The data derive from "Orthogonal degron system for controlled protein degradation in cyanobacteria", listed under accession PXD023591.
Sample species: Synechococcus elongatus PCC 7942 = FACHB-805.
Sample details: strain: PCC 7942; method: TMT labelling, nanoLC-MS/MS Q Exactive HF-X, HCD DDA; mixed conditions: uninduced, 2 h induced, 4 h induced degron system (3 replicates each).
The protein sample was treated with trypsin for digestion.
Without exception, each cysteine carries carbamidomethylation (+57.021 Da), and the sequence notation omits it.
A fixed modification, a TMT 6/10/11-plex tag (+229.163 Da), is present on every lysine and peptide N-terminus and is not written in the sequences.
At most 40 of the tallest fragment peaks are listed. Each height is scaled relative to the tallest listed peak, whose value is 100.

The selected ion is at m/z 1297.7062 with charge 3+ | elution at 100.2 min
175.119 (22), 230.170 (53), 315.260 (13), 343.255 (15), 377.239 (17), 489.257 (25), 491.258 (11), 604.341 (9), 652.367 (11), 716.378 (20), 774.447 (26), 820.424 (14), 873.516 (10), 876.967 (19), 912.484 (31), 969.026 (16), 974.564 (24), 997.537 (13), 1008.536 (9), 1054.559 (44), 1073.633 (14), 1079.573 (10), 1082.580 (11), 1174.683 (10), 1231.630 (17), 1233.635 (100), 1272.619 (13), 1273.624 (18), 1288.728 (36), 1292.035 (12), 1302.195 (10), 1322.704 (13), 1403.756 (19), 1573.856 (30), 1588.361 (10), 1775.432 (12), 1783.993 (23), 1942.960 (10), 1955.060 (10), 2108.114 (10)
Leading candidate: IGNSDNLRPGEWAIAIGNPLGLDNTVTVGIISATGR
P(correct): 0.99
Other possibilities: none
PTMs: only the fixed ones
Chemical formula: C167[13C]4H281N48[15N]O54
Matched intensity: 68%
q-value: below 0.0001
Protein match: PDZ/DHR/GLGF (Synpcc7942_1101, Q31P88)
Species: Synechococcus elongatus
Observed mass: 3890.097 Da
Order taken from the database: G2-D5, N6-A13, P19-L20, G21-L22, G29-I30, S32-G35
Peak assignments:
cleaved tag: 230.170
b18^2: 1054.559
y13: 1288.728
b15^2: 912.484
y16: 1573.856
y8: 774.447
y10: 974.564
y18: 1783.993
y1: 175.119
b5: 716.378
b14^2: 876.967
y14: 1403.756
b16^2: 969.026
b1: 343.255
b13^2: 820.424
y11: 1073.633
a1: 315.260
b17^2: 997.537
precursor-17^3: 1292.035
b8-17: 1082.580
y5: 491.258
b18: 2108.114
y12: 1174.683
y9: 873.516
y20: 1955.060
b23^2: 1302.195
y31^2: 1588.361
y6: 604.341